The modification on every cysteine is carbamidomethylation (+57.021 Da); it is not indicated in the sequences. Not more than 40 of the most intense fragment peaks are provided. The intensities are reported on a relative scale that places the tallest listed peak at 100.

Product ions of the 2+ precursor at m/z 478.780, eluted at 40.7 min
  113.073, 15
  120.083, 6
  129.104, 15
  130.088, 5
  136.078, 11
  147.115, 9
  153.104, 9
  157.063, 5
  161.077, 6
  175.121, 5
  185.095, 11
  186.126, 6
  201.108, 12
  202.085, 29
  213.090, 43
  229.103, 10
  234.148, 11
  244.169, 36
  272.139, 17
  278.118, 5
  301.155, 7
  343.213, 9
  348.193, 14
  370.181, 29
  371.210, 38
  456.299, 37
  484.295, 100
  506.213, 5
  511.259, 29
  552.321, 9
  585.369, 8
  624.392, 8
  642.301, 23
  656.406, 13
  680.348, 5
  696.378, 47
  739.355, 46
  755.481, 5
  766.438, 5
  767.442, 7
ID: SNVALLDPK
Match confidence: secure
Other possibilities: nothing close
Intensity explained: 18% | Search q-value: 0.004 | Organism: Brochothrix thermosphacta | Observed mass: 955.545 Da | Specificity: one end was not made by the enzyme | Stretches of unproven order: S1-N2, L5-D7
Marked peaks:
  113.073, 15 [n/a]
  120.083, 6 [n/a]
  129.104, 15 [y1-H2O]
  130.088, 5 [y1-NH3]
  136.078, 11 [n/a]
  147.115, 9 [y1]
  153.104, 9 [n/a]
  157.063, 5 [n/a]
  161.077, 6 [n/a]
  175.121, 5 [n/a]
  185.095, 11 [n/a]
  186.126, 6 [n/a]
  201.108, 12 [n/a]
  202.085, 29 [b2]
  213.090, 43 [n/a]
  229.103, 10 [n/a]
  234.148, 11 [n/a]
  244.169, 36 [y2]
  272.139, 17 [n/a]
  278.118, 5 [n/a]
  301.155, 7 [b3]
  343.213, 9 [n/a]
  348.193, 14 [n/a]
  370.181, 29 [n/a]
  371.210, 38 [n/a]
  456.299, 37 [n/a]
  484.295, 100 [n/a]
  506.213, 5 [n/a]
  511.259, 29 [n/a]
  552.321, 9 [n/a]
  585.369, 8 [y5]
  624.392, 8 [n/a]
  642.301, 23 [n/a]
  656.406, 13 [y6]
  680.348, 5 [n/a]
  696.378, 47 [n/a]
  739.355, 46 [n/a]
  755.481, 5 [y7]
  766.438, 5 [n/a]
  767.442, 7 [n/a]

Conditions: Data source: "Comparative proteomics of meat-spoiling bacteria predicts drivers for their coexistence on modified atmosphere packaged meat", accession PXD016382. Recorded for this sample: material: bacterial cells; medium: meat simulation medium; time: exponential growth phase. Protease for the digest: trypsin. The instrument was Q Exactive HF-X, and the fragmentation method was HCD.